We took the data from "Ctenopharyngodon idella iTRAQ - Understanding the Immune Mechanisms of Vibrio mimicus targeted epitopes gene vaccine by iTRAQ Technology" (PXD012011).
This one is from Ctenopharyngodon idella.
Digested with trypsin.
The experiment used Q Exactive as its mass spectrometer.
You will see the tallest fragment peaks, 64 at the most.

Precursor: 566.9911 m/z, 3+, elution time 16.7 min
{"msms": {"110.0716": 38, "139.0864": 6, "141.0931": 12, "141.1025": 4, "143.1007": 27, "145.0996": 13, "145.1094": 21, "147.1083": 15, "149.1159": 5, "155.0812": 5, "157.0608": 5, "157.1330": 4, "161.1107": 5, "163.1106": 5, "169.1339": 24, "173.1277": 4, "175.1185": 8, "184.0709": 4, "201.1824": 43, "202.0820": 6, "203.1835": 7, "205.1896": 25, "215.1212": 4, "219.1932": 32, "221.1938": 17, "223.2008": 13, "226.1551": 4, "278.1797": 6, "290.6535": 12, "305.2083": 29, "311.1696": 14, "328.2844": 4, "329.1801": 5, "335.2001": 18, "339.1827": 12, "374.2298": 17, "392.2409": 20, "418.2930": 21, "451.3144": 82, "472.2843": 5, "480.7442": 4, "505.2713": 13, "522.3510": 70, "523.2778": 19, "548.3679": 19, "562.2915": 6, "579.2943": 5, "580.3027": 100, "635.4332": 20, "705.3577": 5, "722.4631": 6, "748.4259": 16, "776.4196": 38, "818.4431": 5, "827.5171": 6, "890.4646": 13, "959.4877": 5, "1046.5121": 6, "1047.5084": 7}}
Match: (+304.21)-SMGPVNSSLAK(+304.21)
Estimated confidence: almost certain, 99%
Mods: an iTRAQ 8-plex tag on the N-terminus and an iTRAQ 8-plex tag on K11
Monoisotopic mass: 1697.9596 Da
Mass error: -4.8 ppm
Matched intensity: 50%
Bond coverage: 9 of 10
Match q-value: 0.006
Ions assigned:
m/z 580.3027: b3
m/z 451.3144: y1
m/z 522.3510: y2
m/z 776.4196: b5
m/z 305.2083: tag ion
m/z 392.2409: b1
m/z 635.4332: y3
m/z 523.2778: b2
m/z 748.4259: a5
m/z 311.1696: int(PVN)
m/z 505.2713: b2-H2O
m/z 890.4646: b6
m/z 1047.5084: b8-NH3
m/z 722.4631: y4
m/z 202.0820: int(NS)
m/z 562.2915: b3-H2O
m/z 1046.5121: b8-H2O
m/z 155.0812: int(GP)
m/z 959.4877: b7-H2O
m/z 184.0709: int(NS-H2O)